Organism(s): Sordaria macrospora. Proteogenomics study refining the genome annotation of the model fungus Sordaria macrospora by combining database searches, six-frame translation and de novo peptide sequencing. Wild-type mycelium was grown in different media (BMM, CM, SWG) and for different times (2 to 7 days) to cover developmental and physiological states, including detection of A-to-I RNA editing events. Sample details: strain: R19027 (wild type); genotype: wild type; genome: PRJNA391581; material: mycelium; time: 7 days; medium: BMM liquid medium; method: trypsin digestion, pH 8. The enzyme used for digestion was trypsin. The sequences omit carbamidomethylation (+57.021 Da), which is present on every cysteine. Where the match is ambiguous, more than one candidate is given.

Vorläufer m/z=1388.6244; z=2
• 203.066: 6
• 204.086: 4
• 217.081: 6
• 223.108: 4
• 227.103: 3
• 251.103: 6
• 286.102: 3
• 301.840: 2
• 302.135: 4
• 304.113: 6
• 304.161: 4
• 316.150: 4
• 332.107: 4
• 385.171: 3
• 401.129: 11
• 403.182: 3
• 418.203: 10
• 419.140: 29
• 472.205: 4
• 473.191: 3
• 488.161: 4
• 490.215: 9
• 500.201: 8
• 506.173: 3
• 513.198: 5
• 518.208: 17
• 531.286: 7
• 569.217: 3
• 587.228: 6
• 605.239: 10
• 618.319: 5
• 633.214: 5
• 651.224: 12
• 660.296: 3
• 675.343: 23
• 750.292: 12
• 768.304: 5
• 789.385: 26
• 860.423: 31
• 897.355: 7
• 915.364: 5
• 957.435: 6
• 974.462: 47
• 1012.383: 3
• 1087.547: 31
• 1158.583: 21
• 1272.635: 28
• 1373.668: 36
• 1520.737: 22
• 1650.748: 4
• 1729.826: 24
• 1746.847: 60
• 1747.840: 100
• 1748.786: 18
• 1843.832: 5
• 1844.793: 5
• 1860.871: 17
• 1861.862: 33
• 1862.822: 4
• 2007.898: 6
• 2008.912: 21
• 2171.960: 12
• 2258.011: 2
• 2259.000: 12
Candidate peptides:
* SDTDVSYFDPEFTNALNANGSLNER - 99%
Theoretical neutral mass: 2775.2260 Da | Mass error: +3.0 ppm | Share of listed intensity explained: 87% | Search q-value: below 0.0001 | Order taken from the database: S1-D2, P10-E11, E24-R25
Peaks accounted for:
mz,ion
1747.840,y16 M+1
1746.847,y16
974.462,y9
1373.668,y13
1861.862,y17
1087.547,y10
860.423,y8
419.140,b4
1272.635,y12
789.385,y7
1729.826,y16-NH3
675.343,y6
1520.737,y14
2008.912,y18
1158.583,y11
518.208,b5
2259.000,y20
750.292,b7-H2O
401.129,b4-H2O
605.239,b6
418.203,y3
490.215,a5
500.201,b5-H2O
531.286,y4
897.355,b8-H2O
217.081,DT internal
587.228,b6-H2O
251.103,SY internal
203.066,b2
957.435,y9-NH3
304.113,b3
513.198,SYFD internal
915.364,b8
618.319,y5
1843.832,y17-H2O
768.304,b7
223.108,SY-CO internal
316.150,TDV internal
302.135,DVS internal
332.107,DTD internal
304.161,y2
286.102,b3-H2O
1012.383,b9-H2O
227.103,PE internal
403.182,TDVS internal
660.296,PEFTNA internal